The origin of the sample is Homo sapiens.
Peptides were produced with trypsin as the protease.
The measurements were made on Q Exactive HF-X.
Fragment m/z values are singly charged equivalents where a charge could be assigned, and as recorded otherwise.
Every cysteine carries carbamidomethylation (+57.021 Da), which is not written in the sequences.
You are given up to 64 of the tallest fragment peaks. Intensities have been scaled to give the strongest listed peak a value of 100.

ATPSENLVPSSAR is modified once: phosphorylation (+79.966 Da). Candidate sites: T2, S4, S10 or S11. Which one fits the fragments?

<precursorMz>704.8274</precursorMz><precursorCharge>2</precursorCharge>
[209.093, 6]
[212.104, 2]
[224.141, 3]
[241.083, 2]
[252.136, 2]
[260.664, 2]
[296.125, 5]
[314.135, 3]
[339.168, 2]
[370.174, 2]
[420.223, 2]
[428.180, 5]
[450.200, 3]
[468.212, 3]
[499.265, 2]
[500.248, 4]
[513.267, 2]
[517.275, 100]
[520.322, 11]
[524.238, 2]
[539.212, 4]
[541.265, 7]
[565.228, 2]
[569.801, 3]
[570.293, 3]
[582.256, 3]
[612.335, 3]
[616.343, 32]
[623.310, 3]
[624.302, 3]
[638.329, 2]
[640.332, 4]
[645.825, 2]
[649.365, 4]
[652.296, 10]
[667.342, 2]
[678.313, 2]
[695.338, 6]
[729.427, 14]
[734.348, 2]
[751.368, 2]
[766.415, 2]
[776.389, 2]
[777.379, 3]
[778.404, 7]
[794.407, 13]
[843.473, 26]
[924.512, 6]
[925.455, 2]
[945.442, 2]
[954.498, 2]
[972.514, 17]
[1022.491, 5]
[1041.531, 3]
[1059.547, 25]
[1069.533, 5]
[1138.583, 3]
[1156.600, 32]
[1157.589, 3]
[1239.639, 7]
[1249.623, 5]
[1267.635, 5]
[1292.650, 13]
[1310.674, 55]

The modification is located at T2, i.e. AT(ph)PSENLVPSSAR. T2 accounts for y10+ at 1059.547 and y11+ at 1156.600, which S4 cannot do. The assignment to T2 agrees with y5+ at 517.275, y6+ at 616.343 and y11+ at 1156.600, while the assignment to S10 does not. What is seen for y5+ at 517.275, y6+ at 616.343 and y11+ at 1156.600 fits T2 and does not fit S11.

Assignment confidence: 99%
Fragment assignments:
m/z 517.275: y5+
m/z 616.343: y6+
m/z 1156.600: y11+
m/z 843.473: y8+
m/z 1059.547: y10+
m/z 972.514: y9+
m/z 729.427: y7+
m/z 794.407: b8-H3PO4+
m/z 1239.639: y12-H3PO4+
m/z 541.265: int. PSENL
m/z 695.338: b7-H3PO4+
m/z 296.125: int. PSE-H2O
m/z 428.180: int. PSEN
m/z 640.332: int. PSENLV
m/z 500.248: y5-NH3+
m/z 1041.531: y10-H2O+
m/z 569.801: y11-H2O++
m/z 314.135: int. PSE
m/z 582.256: b6-H3PO4+
m/z 468.212: b5-H3PO4+
m/z 570.293: y11-NH3++
m/z 1138.583: y11-H2O+
m/z 420.223: y4+
m/z 252.136: b3-H3PO4+
m/z 339.168: b4-H3PO4+
m/z 954.498: y9-H2O+
m/z 499.265: y5-H2O+